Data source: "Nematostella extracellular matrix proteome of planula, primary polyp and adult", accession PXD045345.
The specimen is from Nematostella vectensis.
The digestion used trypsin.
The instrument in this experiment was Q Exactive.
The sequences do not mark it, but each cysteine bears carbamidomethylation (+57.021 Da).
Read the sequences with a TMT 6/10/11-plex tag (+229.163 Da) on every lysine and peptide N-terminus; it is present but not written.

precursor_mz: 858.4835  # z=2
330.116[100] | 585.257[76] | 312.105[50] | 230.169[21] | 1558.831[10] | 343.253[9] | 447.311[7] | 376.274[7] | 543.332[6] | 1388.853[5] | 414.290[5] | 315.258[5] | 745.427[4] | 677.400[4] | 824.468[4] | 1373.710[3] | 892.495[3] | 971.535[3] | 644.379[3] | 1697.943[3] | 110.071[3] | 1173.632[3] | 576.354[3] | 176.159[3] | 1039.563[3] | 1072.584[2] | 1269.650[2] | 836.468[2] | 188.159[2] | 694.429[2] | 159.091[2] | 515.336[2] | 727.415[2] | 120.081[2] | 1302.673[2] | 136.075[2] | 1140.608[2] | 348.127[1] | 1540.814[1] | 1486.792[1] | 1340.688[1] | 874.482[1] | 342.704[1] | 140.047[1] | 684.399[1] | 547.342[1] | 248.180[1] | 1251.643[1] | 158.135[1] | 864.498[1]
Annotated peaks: {"y1": 376.274, "y2": 447.311, "y3": 576.354, "y4": 677.400, "y5": 824.468, "y6": 971.535, "y7": 1072.584, "y8": 1173.632, "y9": 1302.673, "y10": 1373.710, "b1": 343.253, "b2": 414.290, "b3": 543.332, "b4": 644.379, "b5": 745.427, "b6": 892.495, "b7": 1039.563, "b8": 1140.608, "b9": 1269.650, "b10": 1340.688, "b5-H2O": 727.415, "b6-H2O": 874.482, "b9-H2O": 1251.643, "a1": 315.258, "a3": 515.336, "a6": 864.498, "immonium F": 120.081, "intact tag": 230.169}
ID: LAETTFFTEAK
Est. probability: 99%
Molecular formula: C74[13C]8H128N14[15N]2O23
Monoisotopic mass: 1714.9547 Da
Precursor error: -1.3 ppm
Backbone bonds with an ion: 10 of 10
Observed mass: 1714.952 Da